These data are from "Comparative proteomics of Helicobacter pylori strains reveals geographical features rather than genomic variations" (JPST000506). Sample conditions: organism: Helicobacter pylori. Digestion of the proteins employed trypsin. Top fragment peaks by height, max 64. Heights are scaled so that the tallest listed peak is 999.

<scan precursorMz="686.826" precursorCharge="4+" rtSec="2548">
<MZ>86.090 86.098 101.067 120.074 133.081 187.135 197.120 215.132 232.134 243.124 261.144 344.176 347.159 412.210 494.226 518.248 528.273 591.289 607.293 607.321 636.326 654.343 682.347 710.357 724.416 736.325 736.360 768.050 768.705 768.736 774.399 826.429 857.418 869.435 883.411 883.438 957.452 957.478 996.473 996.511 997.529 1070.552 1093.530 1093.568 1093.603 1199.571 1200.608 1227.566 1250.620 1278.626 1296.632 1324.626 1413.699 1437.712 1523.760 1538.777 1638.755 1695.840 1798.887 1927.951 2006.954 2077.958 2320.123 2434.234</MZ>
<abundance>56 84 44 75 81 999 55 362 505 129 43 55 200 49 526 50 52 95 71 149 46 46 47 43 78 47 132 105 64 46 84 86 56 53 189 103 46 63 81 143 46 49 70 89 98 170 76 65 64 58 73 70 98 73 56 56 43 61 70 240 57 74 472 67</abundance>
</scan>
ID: M(ox)LEIYSTQAKASM(ox)DLVNQAWEGVK
How sure: toss-up, 45%
Other contenders: something unlisted (toss-up, 55%)
Precursor neutral mass: 2743.275 Da
Matched peaks: {"imm(L/I)": 86.10, "b10^2": 591.29, "parent-H2O^4": 682.35, "y18^2": 996.51, "b17": 1927.95}